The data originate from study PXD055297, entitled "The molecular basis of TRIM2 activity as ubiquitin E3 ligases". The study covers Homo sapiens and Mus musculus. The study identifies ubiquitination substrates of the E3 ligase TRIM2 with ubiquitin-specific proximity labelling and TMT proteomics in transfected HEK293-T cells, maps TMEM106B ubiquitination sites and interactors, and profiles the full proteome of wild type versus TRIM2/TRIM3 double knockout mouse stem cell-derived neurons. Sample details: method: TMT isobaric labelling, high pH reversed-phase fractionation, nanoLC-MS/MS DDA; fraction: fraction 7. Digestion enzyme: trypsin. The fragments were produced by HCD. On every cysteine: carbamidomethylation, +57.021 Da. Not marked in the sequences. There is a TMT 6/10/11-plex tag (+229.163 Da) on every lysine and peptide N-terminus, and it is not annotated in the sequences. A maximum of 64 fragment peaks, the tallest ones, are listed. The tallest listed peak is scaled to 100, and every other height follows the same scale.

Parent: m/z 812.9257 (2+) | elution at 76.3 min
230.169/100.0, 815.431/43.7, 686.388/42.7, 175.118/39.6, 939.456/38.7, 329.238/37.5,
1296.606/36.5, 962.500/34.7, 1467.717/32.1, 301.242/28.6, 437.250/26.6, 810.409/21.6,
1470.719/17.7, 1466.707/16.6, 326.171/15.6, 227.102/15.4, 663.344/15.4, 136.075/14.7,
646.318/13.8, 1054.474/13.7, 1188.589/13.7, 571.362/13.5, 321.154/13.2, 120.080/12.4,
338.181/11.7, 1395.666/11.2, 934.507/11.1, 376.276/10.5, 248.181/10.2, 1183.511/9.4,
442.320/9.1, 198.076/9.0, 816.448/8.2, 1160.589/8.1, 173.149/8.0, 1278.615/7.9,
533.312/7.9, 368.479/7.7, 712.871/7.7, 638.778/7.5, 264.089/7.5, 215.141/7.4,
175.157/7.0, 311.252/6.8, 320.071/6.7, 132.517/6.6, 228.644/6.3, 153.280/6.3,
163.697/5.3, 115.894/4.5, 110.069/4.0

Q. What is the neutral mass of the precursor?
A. The neutral mass is 1623.837 Da, from (m/z − 1.00728) × 2.

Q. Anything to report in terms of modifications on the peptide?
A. The answer is no.

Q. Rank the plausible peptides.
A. VLEDEFPEVYR
Confidence: 0.99

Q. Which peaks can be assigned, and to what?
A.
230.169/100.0 tag ion, 815.431/43.7 b(5), 686.388/42.7 b(4), 175.118/39.6 y(1), 939.456/38.7 y(7), 329.238/37.5 b(1),
1296.606/36.5 y(10), 962.500/34.7 b(6), 1467.717/32.1 none, 301.242/28.6 a(1), 437.250/26.6 y(3), 810.409/21.6 y(6),
1470.719/17.7 none, 1466.707/16.6 none, 326.171/15.6 internal PEV, 227.102/15.4 internal PE, 663.344/15.4 y(5), 136.075/14.7 Y immonium,
646.318/13.8 y(5)-NH3, 1054.474/13.7 y(8), 1188.589/13.7 b(8), 571.362/13.5 b(3), 321.154/13.2 y(2)-NH3, 120.080/12.4 F immonium,
338.181/11.7 y(2), 1395.666/11.2 none, 934.507/11.1 a(6), 376.276/10.5 none, 248.181/10.2 none, 1183.511/9.4 y(9),
442.320/9.1 b(2), 198.076/9.0 none, 816.448/8.2 none, 1160.589/8.1 none, 173.149/8.0 none, 1278.615/7.9 none,
533.312/7.9 none, 368.479/7.7 none, 712.871/7.7 none, 638.778/7.5 none, 264.089/7.5 none, 215.141/7.4 none,
175.157/7.0 none, 311.252/6.8 none, 320.071/6.7 none, 132.517/6.6 none, 228.644/6.3 none, 153.280/6.3 none,
163.697/5.3 none, 115.894/4.5 none, 110.069/4.0 none

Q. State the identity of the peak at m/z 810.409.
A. The ion observed at m/z 810.409 is y(6). It represents the last 6 residues (FPEVYR), charge 1+.

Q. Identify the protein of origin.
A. Tubulin epsilon chain (TUBE1, Q9UJT0, Homo sapiens), residues 162 to 172; number of other genes with the same peptide: 1.

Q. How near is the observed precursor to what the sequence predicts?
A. The theoretical m/z is 812.9246, which gives an error of +1.3 ppm.

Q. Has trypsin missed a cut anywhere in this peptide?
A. Zero.